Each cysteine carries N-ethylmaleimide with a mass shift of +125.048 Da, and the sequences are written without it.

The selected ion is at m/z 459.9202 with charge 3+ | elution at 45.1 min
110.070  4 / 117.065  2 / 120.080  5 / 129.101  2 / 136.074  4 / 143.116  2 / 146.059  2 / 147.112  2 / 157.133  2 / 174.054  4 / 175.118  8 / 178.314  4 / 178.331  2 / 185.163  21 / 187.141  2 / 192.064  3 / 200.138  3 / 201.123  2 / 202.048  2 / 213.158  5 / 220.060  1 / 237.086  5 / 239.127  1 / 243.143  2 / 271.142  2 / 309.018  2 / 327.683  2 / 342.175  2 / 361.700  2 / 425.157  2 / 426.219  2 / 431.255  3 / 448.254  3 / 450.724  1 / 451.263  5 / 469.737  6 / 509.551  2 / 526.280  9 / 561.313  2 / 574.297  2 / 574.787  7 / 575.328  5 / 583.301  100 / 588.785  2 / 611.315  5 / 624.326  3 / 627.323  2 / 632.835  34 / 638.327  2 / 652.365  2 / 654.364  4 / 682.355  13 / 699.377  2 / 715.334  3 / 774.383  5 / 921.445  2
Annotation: {"y(1) +R": 175.118, "y(3) +YI": 451.263, "y(5) 2+ +RD": 361.700, "y(6) 2+ +E": 426.219, "y(7) 2+ +S": 469.737, "y(8) 2+ +L": 526.280, "y(9) 2+ +N": 583.301, "y(10) 2+ +V": 632.835, "b(2) +LV": 213.158, "y(7)-NH3": 921.445, "y(9)-H2O 2+": 574.297, "y(9)-NH3 2+": 574.787, "y(10)-NH3 2+": 624.326, "a(2)": 185.163, "internal LS": 201.123, "imm(Y)": 136.074}
First choice: LVNLSERDYIR
Confidence in the match: firm, 99%
Runners-up: n/a
Elemental formula: C60H100N18O19 | Calculated monoisotopic mass: 1376.7412 Da | Mass error: -1.8 ppm | Explained intensity: 65% | Bond coverage: 8 of 10 | Neutral mass: 1376.739 Da | Termini: one end was not made by the enzyme | Residues the ladder does not order: R7-D8, Y9-I10

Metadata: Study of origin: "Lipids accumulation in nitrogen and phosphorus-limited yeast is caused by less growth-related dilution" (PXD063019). Species listed for the study: Yarrowia lipolytica and Rhodotorula toruloides. Proteolysis: trypsin. Fragmentation used: HCD.